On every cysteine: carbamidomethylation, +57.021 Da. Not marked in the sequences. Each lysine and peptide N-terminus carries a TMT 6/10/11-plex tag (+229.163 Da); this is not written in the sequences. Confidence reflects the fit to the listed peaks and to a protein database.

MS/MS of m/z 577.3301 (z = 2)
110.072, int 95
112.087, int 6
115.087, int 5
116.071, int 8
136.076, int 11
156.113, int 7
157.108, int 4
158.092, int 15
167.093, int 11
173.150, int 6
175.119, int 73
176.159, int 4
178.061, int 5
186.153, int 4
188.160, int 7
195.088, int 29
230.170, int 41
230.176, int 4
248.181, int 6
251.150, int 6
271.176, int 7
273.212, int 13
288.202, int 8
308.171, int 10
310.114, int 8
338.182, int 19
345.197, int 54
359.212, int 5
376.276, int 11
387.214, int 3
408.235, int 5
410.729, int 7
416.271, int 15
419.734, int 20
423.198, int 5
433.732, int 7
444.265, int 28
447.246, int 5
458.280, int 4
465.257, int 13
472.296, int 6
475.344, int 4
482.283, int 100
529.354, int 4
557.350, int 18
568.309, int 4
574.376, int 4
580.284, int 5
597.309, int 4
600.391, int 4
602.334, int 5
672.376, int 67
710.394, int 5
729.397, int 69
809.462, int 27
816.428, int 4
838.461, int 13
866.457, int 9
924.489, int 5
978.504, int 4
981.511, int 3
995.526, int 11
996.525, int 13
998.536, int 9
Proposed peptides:
* DVLDGHLR, 99%
PTMs: only the fixed ones | Chemical formula: C47[13C]4H85N14[15N]O15 | Monoisotopic mass: 1152.6454 Da | Matched intensity: 77% | Protein: Desmoplakin (DSP, P15924) | Species: Homo sapiens | Measured neutral mass: 1152.646 Da | Stretches of unproven order: none
Fragment annotation:
110.072, int 95 = imm. H
112.087, int 6 = imm. R-NH3
115.087, int 5 = none
116.071, int 8 = none
136.076, int 11 = none
156.113, int 7 = none
157.108, int 4 = y1-H2O
158.092, int 15 = y1-NH3
167.093, int 11 = int. GH-CO
173.150, int 6 = none
175.119, int 73 = y1
176.159, int 4 = none
178.061, int 5 = none
186.153, int 4 = none
188.160, int 7 = none
195.088, int 29 = int. GH
230.170, int 41 = intact tag
230.176, int 4 = none
248.181, int 6 = none
251.150, int 6 = int. HL
271.176, int 7 = y2-NH3
273.212, int 13 = none
288.202, int 8 = y2
308.171, int 10 = int. GHL
310.114, int 8 = int. DGH
338.182, int 19 = none
345.197, int 54 = b1
359.212, int 5 = none
376.276, int 11 = none
387.214, int 3 = none
408.235, int 5 = y3-NH3
410.729, int 7 = none
416.271, int 15 = a2
419.734, int 20 = none
423.198, int 5 = int. LDGH
433.732, int 7 = b6²⁺
444.265, int 28 = b2
447.246, int 5 = none
458.280, int 4 = none
465.257, int 13 = y4-NH3
472.296, int 6 = none
475.344, int 4 = none
482.283, int 100 = y4
529.354, int 4 = a3
557.350, int 18 = b3
568.309, int 4 = none
574.376, int 4 = none
580.284, int 5 = y5-NH3
597.309, int 4 = y5
600.391, int 4 = none
602.334, int 5 = none
672.376, int 67 = b4
710.394, int 5 = y6
729.397, int 69 = b5
809.462, int 27 = y7
816.428, int 4 = none
838.461, int 13 = a6
866.457, int 9 = b6
924.489, int 5 = none
978.504, int 4 = none
981.511, int 3 = none
995.526, int 11 = none
996.525, int 13 = none
998.536, int 9 = none

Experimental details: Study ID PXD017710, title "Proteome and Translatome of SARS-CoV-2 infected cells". organism=Homo sapiens. Sample conditions: run type: fraction series; material: cells; fraction: 2. The protease used was trypsin. Mass spectrometer: Q Exactive HF. Fragmentation method: HCD.